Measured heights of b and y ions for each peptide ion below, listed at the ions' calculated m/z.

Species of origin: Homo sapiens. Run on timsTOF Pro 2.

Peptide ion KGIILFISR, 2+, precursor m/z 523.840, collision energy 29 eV
299.208	66	b3
412.292	72	b4
522.303	100	y4
525.376	33	b5
635.388	93	y5
748.472	65	y6
861.556	40	y7
872.560	41	b8
918.577	73	y8

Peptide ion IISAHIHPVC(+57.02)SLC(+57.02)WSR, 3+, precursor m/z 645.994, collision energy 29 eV
448.230	30	y3
484.787	31	b9^2
522.303	26	b5
564.803	100	b10^2
582.768	43	y9^2
608.261	24	y4
635.388	25	b6
651.298	38	y10^2
707.840	33	y11^2
721.345	16	y5
772.446	24	b7
776.369	36	y12^2
808.377	31	y6
837.916	39	b14^2
855.404	61	y14^2
911.946	40	y15^2
968.408	33	y7
1067.476	9	y8
1164.529	18	y9
1301.588	22	y10
1414.672	38	y11
1551.731	20	y12

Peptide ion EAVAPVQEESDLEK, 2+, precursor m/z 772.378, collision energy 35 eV
300.155	68	b3
371.193	53	b4
567.314	30	b6
591.298	52	y5
824.415	42	b8
849.384	23	y7
977.442	56	y8
1173.563	100	y10
1244.600	28	y11
1268.600	27	b12